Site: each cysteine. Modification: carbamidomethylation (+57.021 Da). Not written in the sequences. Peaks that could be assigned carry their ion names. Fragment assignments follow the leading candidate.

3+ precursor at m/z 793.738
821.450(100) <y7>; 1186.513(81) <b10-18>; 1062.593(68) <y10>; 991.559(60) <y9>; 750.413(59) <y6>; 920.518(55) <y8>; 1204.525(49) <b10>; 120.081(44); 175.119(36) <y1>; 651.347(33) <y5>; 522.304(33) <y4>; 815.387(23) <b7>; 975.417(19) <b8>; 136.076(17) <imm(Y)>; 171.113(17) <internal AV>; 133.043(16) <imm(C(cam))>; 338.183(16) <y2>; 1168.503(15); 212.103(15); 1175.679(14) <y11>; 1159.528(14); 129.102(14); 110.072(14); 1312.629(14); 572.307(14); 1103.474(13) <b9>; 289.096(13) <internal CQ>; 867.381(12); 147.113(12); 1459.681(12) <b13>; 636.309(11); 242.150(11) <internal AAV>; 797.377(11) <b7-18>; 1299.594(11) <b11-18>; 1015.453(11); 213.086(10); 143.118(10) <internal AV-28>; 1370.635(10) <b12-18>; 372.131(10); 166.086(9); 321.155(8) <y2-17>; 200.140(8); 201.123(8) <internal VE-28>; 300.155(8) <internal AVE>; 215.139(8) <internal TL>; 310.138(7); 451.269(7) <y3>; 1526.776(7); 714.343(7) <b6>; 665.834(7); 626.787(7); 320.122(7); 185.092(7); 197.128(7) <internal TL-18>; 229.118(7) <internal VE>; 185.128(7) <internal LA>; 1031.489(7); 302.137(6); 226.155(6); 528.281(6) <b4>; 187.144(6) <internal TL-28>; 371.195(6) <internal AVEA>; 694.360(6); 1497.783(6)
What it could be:
1. LREEEGTCQTLAAVAVEALYR 0.99
Modified residues: only the fixed ones | Chemical formula: C101H167N29O35S | Calculated mass: 2378.1900 Da | Intensity explained: 74% | Bond coverage: 16 of 20 | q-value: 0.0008 | Measured neutral mass: 2378.192 Da | Order taken from the database: L1-E4, E5-G6

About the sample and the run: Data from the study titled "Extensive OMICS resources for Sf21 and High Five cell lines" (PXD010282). The study covers Spodoptera frugiperda and Trichoplusia ni. Experimental condition: strain: Sf21; material: cells; extract: tryptic peptides, high pH reversed-phase prefractionated; method: MaxQuant Andromeda peak list, HCD FTMS. Proteins were subjected to digestion with trypsin. Fragment peaks have been charge-reduced to 1+ wherever their charge could be determined.